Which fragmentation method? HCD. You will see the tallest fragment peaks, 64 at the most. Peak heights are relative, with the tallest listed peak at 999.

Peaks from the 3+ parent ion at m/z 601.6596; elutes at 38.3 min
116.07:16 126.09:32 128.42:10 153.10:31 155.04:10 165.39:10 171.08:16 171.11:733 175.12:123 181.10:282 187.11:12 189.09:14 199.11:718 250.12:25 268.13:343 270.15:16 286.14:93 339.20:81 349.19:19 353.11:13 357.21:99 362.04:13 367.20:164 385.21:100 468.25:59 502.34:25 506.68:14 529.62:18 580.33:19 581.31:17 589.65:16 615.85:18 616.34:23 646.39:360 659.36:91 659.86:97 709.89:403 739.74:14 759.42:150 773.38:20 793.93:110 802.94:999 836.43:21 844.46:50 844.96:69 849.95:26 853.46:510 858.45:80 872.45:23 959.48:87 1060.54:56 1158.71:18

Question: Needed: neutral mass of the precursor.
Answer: Result 1801.957 Da; calc: (m/z − 1.00728) × 3.

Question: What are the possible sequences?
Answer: PTSVTSALREDGSLTIR
Est. probability: 0.99

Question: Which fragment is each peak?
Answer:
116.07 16 none
126.09 32 none
128.42 10 none
153.10 31 none
155.04 10 none
165.39 10 none
171.08 16 int(TS-H2O)
171.11 733 a2+
175.12 123 y1+
181.10 282 b2-H2O+
187.11 12 int(SV)
189.09 14 int(TS)
199.11 718 b2+
250.12 25 none
268.13 343 b3-H2O+
270.15 16 none
286.14 93 b3+
339.20 81 none
349.19 19 none
353.11 13 none
357.21 99 a4+
362.04 13 none
367.20 164 b4-H2O+
385.21 100 b4+
468.25 59 b5-H2O+
502.34 25 y4+
506.68 14 none
529.62 18 none
580.33 19 y10++
581.31 17 none
589.65 16 none
615.85 18 y11++
616.34 23 y11++ 13C
646.39 360 y6+
659.36 91 y12++
659.86 97 y12++ 13C
709.89 403 y13++
739.74 14 none
759.42 150 y14++
773.38 20 none
793.93 110 y15-H2O++
802.94 999 y15++
836.43 21 none
844.46 50 y16-H2O++
844.96 69 y16-H2O++ 13C
849.95 26 none
853.46 510 y16++
858.45 80 none
872.45 23 y8-H2O+
959.48 87 none
1060.54 56 none
1158.71 18 none

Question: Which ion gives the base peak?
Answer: The peak at m/z 802.94 is y15++: the last 15 residues (SVTSALREDGSLTIR), charge 2+.